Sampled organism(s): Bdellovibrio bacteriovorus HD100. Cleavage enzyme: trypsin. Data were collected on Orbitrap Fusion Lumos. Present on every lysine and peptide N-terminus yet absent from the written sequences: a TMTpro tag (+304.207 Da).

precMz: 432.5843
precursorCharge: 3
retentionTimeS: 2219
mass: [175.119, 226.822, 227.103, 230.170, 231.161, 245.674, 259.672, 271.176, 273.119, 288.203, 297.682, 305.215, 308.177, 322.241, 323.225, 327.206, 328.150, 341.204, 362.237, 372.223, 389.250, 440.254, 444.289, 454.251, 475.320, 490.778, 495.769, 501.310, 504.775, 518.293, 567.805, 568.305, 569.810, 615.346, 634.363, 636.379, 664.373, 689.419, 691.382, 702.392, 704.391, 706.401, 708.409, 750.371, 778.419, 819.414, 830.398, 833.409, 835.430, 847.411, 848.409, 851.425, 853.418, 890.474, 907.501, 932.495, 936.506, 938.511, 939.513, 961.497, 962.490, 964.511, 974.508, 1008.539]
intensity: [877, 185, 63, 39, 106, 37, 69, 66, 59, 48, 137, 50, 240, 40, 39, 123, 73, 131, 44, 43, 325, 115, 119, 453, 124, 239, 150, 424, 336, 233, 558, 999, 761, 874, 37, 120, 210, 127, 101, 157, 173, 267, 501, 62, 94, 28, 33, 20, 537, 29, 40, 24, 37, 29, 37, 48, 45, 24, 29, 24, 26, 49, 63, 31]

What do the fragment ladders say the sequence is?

The precursor at m/z 432.5843 with charge 3+ has a neutral mass of 1294.731 Da.

y fragments, read from the C-terminus, starting with one water and one proton (19.018):
y1 175.119: +156.101 = R
y2 288.203: +113.084 = L/I
y3 389.250: +101.047 = T
y4 518.293: +129.043 = E
y5 615.346: +97.053 = P
y7 835.430: +220.084 = possibly G + Y
Subtracting the last y ion from MH+: 460.31 = R with the terminal +304.21

With a proton (1.007) as the starting point, the b ladder from the N-terminus reads:
b ion 907.501: +906.494 = a gap, not read here
b ion 1008.539: +101.038 = T
Subtract the last b ion from the whole peptide (MH+, less water): 269.19 = possibly L/I + R

What the steps support is R[220.084 Da]PETLR; they leave the rest open. Each L may be isoleucine.

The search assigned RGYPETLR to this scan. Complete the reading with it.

220.084 = GY (calculated 220.085)
The peptide's calculated mass is 1294.732 Da.

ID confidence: 0.99
Fragment matches: 175.119 is y1, 227.103 is internal PE, 231.161 is b1^2+, 259.672 is b2^2+, 271.176 is y2-17, 288.203 is y2, 305.215 is cleaved tag, 308.177 is y5^2+, 328.150 is internal PET, 341.204 is b3^2+, 372.223 is y3-17, 389.250 is y3, 454.251 is b5^2+, 495.769 is b6-18^2+, 501.310 is b2-17, 504.775 is b6^2+, 518.293 is y4, 615.346 is y5, 664.373 is b3-17, 835.430 is y7, 890.474 is b5-17, 907.501 is b5, 1008.539 is b6